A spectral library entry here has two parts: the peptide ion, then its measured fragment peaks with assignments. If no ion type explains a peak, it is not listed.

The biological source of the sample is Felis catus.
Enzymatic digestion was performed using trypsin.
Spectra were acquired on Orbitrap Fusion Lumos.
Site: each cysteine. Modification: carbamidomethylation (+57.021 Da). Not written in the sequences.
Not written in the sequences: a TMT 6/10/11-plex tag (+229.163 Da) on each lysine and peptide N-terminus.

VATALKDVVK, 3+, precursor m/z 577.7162
230.170 985 whole tag
301.244 172 a1
329.238 353 b1
376.275 495 y1
400.275 156 b2
475.342 173 y2
501.322 100 b3
521.856 140 b6^2+
572.362 97 b4
574.412 400 y3
579.368 999 b7^2+
580.393 155 y6^2+
615.915 143 y7^2+
628.902 176 b8^2+
666.437 279 y8^2+
678.437 243 b9^2+
685.444 135 b5
689.438 238 y4
701.955 826 y9^2+
Assignment confidence: 99%

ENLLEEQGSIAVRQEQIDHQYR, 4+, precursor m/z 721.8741
101.071 63 Q immonium
102.055 146 E immonium
110.071 90 H immonium
175.119 131 y1
230.170 142 whole tag
243.134 59 int. LE
359.212 55 b1
473.255 573 b2
558.345 190 a3
586.339 999 b3
603.300 467 y4
699.423 455 b4
718.325 61 y5
771.890 205 y12^2+
772.393 265 y12^2+ 13C
828.463 395 b5
863.441 68 y14-17^2+
871.946 151 y14^2+
872.451 187 y14^2+ 13C
891.953 113 y15-17^2+
900.459 482 y15^2+
900.960 889 y15^2+ 13C
955.979 150 y16-17^2+
956.481 245 y16-17^2+ 13C
957.512 205 b6
964.490 134 y16^2+
964.991 240 y16^2+ 13C
1020.003 63 y17-18^2+
1020.512 91 y17-18^2+ 13C
1029.010 60 y17^2+
1085.025 76 y18-17^2+
1197.619 173 y20-18^2+
Assignment confidence: 99%

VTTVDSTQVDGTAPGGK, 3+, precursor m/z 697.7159
101.071 42 Q immonium
230.170 448 whole tag
294.188 134 y4^2+
376.277 163 y1
430.287 66 b2
433.296 107 y2
490.319 157 y3
531.333 128 b3
587.372 999 y4
630.402 159 b4
658.410 145 y5
745.430 363 b5
814.450 76 b6-18
832.461 160 b6
915.500 101 b7-18
933.504 72 b7
1061.567 197 b8
Assignment confidence: 99%

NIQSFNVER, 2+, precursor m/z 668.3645
120.080 286 F immonium
175.118 903 y1
230.170 999 whole tag
287.134 178 y2-17
344.213 541 b1
457.296 354 b2
585.355 386 b3
659.358 211 p-18^2+
659.849 612 p-17^2+
672.385 438 b4
751.374 162 y6
819.454 289 b5
879.429 282 y7
933.497 604 b6
992.509 374 y8
1032.566 182 b7
1161.599 364 b8
Assignment confidence: 99%

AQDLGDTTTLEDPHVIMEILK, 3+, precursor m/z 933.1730
110.071 247 H immonium
207.124 272 int. PH-28
209.139 92 int. HV-28
230.170 606 whole tag
235.119 999 int. PH
237.135 120 int. HV
301.207 124 b1
334.187 260 int. PHV
350.148 58 int. DPH
374.174 93 int. IME
376.276 785 y1
429.266 83 b2
447.272 149 int. PHVI
489.360 481 y2
544.293 662 b3
602.444 300 y3
606.370 70 y8^2+
654.901 119 y9^2+
655.401 149 y9^2+ 13C
657.377 244 b4
714.401 117 b5
731.486 270 y4
829.425 483 b6
853.913 89 b14-17^2+
862.428 105 b14^2+
862.526 654 y5
911.948 67 b15^2+
912.462 170 b7-18
930.470 209 b7
975.611 865 y6
1013.512 78 b8-18
1031.523 127 b8
1074.681 334 y7
1114.557 164 b9-18
1132.569 176 b9
1374.694 131 b11
1375.698 149 b11 13C
1489.721 511 b12
1490.721 660 b12 13C
Assignment confidence: 99%

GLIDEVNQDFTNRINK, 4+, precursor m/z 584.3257
102.055 147 E immonium
120.081 559 F immonium
230.170 572 whole tag
376.276 784 y1
400.275 306 b2
487.801 288 y6^2+
490.318 291 y2
513.360 242 b3
561.336 866 y7^2+
618.850 498 y8^2+
628.386 583 b4
674.367 186 y9-17^2+
682.879 539 y9^2+
729.433 150 a5
730.898 691 y10-18^2+
731.395 999 y10-18^2+ 13C
739.899 659 y10^2+
757.430 986 b5
856.506 152 b6
Assignment confidence: 99%